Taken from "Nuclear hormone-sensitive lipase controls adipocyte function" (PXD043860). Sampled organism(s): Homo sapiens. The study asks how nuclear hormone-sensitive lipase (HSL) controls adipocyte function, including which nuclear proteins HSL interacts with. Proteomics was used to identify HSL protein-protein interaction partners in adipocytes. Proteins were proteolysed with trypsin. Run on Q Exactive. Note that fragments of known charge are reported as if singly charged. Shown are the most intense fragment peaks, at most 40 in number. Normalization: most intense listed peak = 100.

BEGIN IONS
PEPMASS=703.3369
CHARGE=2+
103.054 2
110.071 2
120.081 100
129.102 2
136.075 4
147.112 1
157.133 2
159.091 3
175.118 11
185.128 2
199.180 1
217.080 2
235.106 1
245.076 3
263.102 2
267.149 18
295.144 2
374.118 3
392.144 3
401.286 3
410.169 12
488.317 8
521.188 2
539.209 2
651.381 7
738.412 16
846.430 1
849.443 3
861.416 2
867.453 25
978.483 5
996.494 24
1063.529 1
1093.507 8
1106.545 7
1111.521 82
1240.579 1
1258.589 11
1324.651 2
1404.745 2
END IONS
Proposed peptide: FFDEESYSLLR (firm)
Modified residues: none; Chemical formula: C65H92N14O21; Theoretical neutral mass: 1404.6561 Da; Precursor error: +2.2 ppm; Matched intensity: 93%; Cleavages seen: 9 of 10; Protein: Translocon-associated protein subunit delta (SSR4, P51571); Residues: 106-116; Neutral mass: 1404.659 Da
Peak identities: 175.118 is y1 | 401.286 is y3 | 488.317 is y4 | 651.381 is y5 | 738.412 is y6 | 867.453 is y7 | 996.494 is y8 | 1111.521 is y9 | 1258.589 is y10 | 295.144 is b2 | 410.169 is b3 | 539.209 is b4 | 849.443 is y7-H2O | 978.483 is y8-H2O | 1093.507 is y9-H2O | 1240.579 is y10-H2O | 267.149 is a2 | 217.080 is internal ES | 235.106 is internal FD-CO | 245.076 is internal DE | 263.102 is internal FD | 374.118 is internal DEE | 392.144 is internal FDE | 521.188 is internal FDEE | 120.081 is immonium F | 136.075 is immonium Y